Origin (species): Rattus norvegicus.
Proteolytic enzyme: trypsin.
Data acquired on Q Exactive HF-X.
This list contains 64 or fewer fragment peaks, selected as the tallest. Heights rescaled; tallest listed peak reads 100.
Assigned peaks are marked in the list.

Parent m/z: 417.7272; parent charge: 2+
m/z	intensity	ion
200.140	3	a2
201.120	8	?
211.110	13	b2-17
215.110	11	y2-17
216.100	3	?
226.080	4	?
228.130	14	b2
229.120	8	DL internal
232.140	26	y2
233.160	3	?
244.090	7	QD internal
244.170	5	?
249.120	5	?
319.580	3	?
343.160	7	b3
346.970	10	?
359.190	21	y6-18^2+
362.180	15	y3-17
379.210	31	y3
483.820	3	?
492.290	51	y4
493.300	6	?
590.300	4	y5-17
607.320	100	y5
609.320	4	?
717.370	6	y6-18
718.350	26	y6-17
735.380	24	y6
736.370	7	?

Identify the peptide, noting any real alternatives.
VQDLFGR
Estimated confidence: 99%

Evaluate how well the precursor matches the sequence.
m/z calculated: 417.7271. Resulting error: +0.4 ppm.

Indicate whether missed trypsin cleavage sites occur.
Zero missed sites.